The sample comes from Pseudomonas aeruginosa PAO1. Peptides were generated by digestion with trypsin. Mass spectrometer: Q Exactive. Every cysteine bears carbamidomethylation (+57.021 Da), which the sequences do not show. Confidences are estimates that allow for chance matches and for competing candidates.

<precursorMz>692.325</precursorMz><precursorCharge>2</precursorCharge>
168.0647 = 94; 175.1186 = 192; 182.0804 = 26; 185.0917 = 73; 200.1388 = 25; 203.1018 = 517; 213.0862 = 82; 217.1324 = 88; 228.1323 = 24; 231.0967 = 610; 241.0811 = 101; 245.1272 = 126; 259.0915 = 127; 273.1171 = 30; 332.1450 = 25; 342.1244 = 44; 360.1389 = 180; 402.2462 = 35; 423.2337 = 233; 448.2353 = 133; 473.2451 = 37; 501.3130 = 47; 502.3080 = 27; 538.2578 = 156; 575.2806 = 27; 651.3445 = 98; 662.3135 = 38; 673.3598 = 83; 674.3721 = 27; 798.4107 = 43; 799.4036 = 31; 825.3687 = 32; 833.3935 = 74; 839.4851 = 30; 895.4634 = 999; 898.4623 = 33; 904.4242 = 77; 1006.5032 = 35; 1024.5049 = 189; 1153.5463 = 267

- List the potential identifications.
  TEEEPFIDTFR (very strong)

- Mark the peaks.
  175.12  y1+
203.10  a2+
213.09  b2-H2O+
217.13  PF-CO internal
231.10  b2+
241.08  EE-H2O internal
245.13  PF internal
259.09  EE internal
332.15  a3+
342.12  b3-H2O+
360.14  b3+
423.23  y3+
448.24  y7++
538.26  y4+
651.34  y5+
798.41  y6+
895.46  y7+
1006.50  y8-H2O+
1024.50  y8+
1153.55  y9+
Likely interfering peptide: GFHLFGPAAGSQACGDVGLGR, charge 3, m/z 692.00; its peaks: y4+ 402.25, y5+ 501.31, y7+ 673.36, y8+ 833.39, y9+ 904.42